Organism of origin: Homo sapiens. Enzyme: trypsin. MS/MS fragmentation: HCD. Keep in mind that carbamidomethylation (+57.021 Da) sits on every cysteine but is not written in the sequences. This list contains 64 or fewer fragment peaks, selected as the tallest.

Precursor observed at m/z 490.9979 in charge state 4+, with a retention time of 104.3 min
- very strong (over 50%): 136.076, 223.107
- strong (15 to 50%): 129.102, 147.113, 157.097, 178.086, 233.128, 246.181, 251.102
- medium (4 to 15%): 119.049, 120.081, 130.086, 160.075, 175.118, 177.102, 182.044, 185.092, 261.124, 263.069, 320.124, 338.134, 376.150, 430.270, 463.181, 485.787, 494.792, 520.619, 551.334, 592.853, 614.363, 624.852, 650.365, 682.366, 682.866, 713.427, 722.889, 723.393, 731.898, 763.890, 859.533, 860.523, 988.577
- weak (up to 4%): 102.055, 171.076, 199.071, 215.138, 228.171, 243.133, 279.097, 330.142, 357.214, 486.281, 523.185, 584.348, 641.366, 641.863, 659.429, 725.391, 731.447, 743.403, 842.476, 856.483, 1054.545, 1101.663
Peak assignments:
147.113,y1 +K
246.181,y2 +V
859.533,y7
430.270,y7++
988.577,y8 +E
494.792,y8++
1101.663,y9 +L
551.334,y9++
624.852,y10++ +M[Oxidation]
682.366,y11++ +D
763.890,y12++ +Y
251.102,b2 +SY
338.134,b3 +S
129.102,y1-H2O
130.086,y1-NH3
228.171,y2-H2O
357.214,y3-H2O
485.787,y8-H2O++
486.281,y8-NH3++
592.853,y10-CH4SO++
650.365,y11-CH4SO++
731.898,y12-CH4SO++
320.124,b3-H2O
223.107,a2
157.097,internal SP-CO
185.092,internal SP
215.138,internal LE-CO
233.128,internal PY-CO
243.133,internal LE
261.124,internal PY
263.069,internal DM[Oxidation]
279.097,internal YD
376.150,internal PYD
463.181,internal SPYD
523.185,internal PYDM[Oxidation]
102.055,imm E
136.076,imm Y
682.866,y11++ isotope
Call: SYSPYDM[Oxidation]LESIRKEVK
P(correct): 0.99
Mods: oxidation on M7
Elemental formula: C86H137N21O29S
Explained intensity: 79%
Bonds covered: 10 of 15
Observed mass: 1959.962 Da
Stretches of unproven order: S1-Y2, S10-E14